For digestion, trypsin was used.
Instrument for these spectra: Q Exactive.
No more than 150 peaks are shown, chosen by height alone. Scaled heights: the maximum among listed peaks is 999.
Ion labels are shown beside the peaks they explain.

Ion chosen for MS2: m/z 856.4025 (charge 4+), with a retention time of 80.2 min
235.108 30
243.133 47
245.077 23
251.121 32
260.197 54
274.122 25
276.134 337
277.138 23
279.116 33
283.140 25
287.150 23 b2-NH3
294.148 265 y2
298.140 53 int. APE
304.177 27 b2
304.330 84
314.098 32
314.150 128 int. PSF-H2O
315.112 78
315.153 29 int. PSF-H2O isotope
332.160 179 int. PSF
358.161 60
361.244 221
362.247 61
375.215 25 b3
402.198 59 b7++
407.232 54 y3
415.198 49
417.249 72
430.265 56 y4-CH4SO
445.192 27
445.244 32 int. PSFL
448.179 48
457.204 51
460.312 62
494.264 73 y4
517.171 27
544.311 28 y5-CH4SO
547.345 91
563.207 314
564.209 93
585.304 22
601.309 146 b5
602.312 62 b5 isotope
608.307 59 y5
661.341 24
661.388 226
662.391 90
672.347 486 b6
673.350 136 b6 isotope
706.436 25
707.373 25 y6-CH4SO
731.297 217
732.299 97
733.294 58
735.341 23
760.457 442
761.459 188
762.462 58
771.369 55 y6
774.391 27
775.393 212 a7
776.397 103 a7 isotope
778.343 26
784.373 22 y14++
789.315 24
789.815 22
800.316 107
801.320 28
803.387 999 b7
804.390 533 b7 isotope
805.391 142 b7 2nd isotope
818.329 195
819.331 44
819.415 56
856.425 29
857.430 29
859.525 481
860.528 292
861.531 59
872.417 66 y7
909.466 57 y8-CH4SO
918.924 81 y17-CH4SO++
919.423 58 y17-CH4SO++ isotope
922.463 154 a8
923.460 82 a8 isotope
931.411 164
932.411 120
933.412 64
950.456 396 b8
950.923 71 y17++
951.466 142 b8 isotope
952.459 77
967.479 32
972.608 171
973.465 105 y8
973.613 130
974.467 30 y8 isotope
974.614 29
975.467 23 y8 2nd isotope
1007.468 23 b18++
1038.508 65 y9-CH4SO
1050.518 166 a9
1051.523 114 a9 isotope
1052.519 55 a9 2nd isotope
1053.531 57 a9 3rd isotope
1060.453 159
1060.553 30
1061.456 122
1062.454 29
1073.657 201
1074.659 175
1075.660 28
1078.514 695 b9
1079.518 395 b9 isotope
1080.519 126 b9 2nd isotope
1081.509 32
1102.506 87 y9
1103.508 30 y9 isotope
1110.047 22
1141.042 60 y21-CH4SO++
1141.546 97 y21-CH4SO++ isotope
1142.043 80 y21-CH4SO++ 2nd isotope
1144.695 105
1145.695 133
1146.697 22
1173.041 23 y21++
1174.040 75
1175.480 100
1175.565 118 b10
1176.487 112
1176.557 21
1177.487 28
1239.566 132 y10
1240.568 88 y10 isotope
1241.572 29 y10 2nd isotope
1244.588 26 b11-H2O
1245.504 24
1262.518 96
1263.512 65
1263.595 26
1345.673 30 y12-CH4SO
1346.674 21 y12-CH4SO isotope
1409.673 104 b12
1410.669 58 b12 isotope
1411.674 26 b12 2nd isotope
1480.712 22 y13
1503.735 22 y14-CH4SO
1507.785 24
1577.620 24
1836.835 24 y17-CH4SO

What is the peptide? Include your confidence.
FRAPEAMFQPSFLGM(ox)ESAGIHETTYNSIM(ox)K (prob. 0.99)

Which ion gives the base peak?
At m/z 803.387 the ion is b7, which denotes the first 7 residues (FRAPEAM), charge 1+.

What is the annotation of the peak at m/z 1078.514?
The peak at m/z 1078.514 belongs to b9, i.e. the first 9 residues (FRAPEAMFQ), charge 1+.

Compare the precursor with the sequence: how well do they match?
Taking 856.4018 as the calculated m/z, the error equals +0.8 ppm.

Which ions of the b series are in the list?
b2, b3, b5, b6, b7, b8, b9, b10, b12 and b18.